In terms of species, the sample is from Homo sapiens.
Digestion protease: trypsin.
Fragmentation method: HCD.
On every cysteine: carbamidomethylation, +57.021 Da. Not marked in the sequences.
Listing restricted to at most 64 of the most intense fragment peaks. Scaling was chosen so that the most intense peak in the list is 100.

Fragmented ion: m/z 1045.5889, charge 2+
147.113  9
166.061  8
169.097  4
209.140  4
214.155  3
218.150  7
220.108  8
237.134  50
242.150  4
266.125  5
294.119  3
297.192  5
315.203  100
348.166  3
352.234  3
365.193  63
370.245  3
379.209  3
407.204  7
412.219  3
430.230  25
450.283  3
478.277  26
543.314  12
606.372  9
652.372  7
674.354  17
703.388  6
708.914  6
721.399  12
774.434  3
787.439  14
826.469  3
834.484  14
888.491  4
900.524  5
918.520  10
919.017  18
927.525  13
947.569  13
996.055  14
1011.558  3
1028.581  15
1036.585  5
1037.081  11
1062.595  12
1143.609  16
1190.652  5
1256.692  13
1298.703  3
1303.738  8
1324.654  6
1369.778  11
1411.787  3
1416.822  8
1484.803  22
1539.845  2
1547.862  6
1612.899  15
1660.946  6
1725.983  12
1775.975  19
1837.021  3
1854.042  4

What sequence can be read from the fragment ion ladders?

For precursor m/z 1045.5889 and charge 2+: neutral mass 2089.163 Da.

y series, C-terminal end first, starting from the mass of water plus a proton (19.018):
y1 147.113: +128.095 = K
y2 218.150: +71.037 = A
y3 315.203: +97.053 = P
y4 430.230: +115.027 = D
y5 543.314: +113.084 = L/I
y6 674.354: +131.040 = M
y7 787.439: +113.085 = L/I
y8 900.524: +113.085 = L/I
y9 1028.581: +128.057 = Q
y10 1143.609: +115.028 = D
y11 1256.692: +113.083 = L/I
y12 1369.778: +113.086 = L/I
y13 1484.803: +115.025 = D
y14 1612.899: +128.096 = K
y15 1725.983: +113.084 = L/I
y16 1854.042: +128.059 = Q
How far from the last y ion to MH+? 236.13 = a gap, perhaps H + V

Starting from a proton (1.007), the b series reads from the N-terminus:
b2 237.134: +236.127 = a gap, perhaps H + V
b3 365.193: +128.059 = Q
b4 478.277: +113.084 = L/I
b5 606.372: +128.095 = K
b6 721.399: +115.027 = D
b7 834.484: +113.085 = L/I
b8 947.569: +113.085 = L/I
b9 1062.595: +115.026 = D
b10 1190.652: +128.057 = Q
b11 1303.738: +113.086 = L/I
b12 1416.822: +113.084 = L/I
b13 1547.862: +131.040 = M
b14 1660.946: +113.084 = L/I
b15 1775.975: +115.029 = D
Difference between MH+ less water and the last b ion: 296.18 = an unresolved gap

These singly charged ions give only part of the sequence: [236.127 Da]QLKDLLDQLLMLDPAK. Each L may be isoleucine.

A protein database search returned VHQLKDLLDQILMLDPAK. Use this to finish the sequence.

- VH: calculated 236.127, observed 236.127
Whole peptide: calculated 2089.161 Da, measured 2089.163.

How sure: 0.99
Fragment matches:
147.11 → y1
218.15 → y2
315.20 → y3
430.23 → y4
543.31 → y5
674.35 → y6
787.44 → y7
900.52 → y8
1028.58 → y9
1143.61 → y10
1256.69 → y11
1369.78 → y12
1484.80 → y13
1612.90 → y14
1725.98 → y15
1854.04 → y16
927.53 → y16++
996.06 → y17++
237.13 → b2
365.19 → b3
478.28 → b4
606.37 → b5
721.40 → b6
834.48 → b7
947.57 → b8
1062.60 → b9
1190.65 → b10
1303.74 → b11
652.37 → b11++
1416.82 → b12
708.91 → b12++
1547.86 → b13
774.43 → b13++
1660.95 → b14
1775.98 → b15
888.49 → b15++
297.19 → y3-H2O
412.22 → y4-H2O
1011.56 → y9-NH3
1837.02 → y16-NH3
918.52 → y16-H2O++
919.02 → y16-NH3++
348.17 → b3-NH3
703.39 → b6-H2O
209.14 → a2
450.28 → a4
1036.59 → parent-H2O++
1037.08 → parent-NH3++
169.10 → int. PA
214.16 → int. QL-CO
242.15 → int. QL
266.13 → int. HQ
370.25 → int. QLK
379.21 → int. HQL